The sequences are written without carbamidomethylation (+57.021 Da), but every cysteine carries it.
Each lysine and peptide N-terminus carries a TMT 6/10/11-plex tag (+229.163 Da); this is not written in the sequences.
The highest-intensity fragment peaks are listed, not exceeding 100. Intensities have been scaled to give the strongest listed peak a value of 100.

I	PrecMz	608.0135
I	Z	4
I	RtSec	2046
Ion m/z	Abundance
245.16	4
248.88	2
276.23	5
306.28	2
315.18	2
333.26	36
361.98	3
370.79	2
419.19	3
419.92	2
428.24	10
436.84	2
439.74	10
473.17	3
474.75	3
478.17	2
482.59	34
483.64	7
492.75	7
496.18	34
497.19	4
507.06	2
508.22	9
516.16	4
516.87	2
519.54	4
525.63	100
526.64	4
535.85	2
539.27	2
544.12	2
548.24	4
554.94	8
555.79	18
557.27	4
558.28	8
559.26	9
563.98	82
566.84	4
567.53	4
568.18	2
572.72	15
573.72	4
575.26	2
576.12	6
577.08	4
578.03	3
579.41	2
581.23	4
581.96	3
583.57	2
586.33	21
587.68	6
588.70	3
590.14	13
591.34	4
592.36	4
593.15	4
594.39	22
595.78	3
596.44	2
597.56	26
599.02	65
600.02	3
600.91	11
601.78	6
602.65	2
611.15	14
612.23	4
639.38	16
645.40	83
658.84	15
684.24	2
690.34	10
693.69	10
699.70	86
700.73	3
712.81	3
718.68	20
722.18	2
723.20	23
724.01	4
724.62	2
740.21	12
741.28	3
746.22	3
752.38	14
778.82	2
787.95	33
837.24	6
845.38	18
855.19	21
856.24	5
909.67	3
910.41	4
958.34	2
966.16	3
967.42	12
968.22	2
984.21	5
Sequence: RFSHDGEEEEEDEDYGTR
Conf.: secure
Elemental formula: C97[13C]4H146N27[15N]O42; Monoisotopic mass: 2428.0254 Da; Mass error: -0.2 ppm; Share of listed intensity explained: 62%; Bonds covered: 10 of 17; Neutral mass: 2428.025 Da
Identified fragments: 525.63 b11+++, 699.70 b15+++, 645.40 b14+++, 563.98 b12+++, 333.26 y3+, 482.59 b10+++, 496.18 y4+, 787.95 b11++, 723.20 b10++ or y6-NH3+, 594.39 b8++, 855.19 y7+, 718.68 b16+++, 845.38 b12++, 658.84 b9++, 752.38 b17+++, 611.15 y5+, 740.21 y6+, 967.42 b14++, 439.74 b9+++, 428.24 y7++, 984.21 y8+, 856.24 y7+ isotope, 497.19 y4+ isotope, 593.15 y5-H2O+, 612.23 y5+ isotope, 741.28 y6+ isotope, 722.18 y6-H2O+, 478.17 y4-H2O+

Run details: The sample was sourced from Mus musculus. The protein sample was treated with trypsin for digestion. Fragmentation was done with CID. Fragment tolerance: 0.5 m/z.